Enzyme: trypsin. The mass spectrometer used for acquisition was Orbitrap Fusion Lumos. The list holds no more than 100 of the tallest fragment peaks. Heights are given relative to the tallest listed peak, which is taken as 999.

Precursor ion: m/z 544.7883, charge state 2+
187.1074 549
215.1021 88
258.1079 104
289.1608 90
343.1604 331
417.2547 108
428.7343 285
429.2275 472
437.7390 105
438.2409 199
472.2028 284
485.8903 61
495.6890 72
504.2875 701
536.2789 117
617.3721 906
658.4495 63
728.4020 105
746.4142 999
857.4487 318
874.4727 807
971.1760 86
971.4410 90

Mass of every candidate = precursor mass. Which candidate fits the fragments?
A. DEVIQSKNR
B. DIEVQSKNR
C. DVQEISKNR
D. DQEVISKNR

Option C.

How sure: high
Peaks accounted for: 289.1608 is y2, 417.2547 is y3, 504.2875 is y4, 617.3721 is y5, 746.4142 is y6, 874.4727 is y7, 437.7390 is y7 2+, 215.1021 is b2, 343.1604 is b3, 472.2028 is b4, 728.4020 is y6-H2O, 857.4487 is y7-NH3, 428.7343 is y7-H2O 2+, 429.2275 is y7-NH3 2+, 187.1074 is a2, 536.2789 is prec-NH3 2+, 258.1079 is internal QE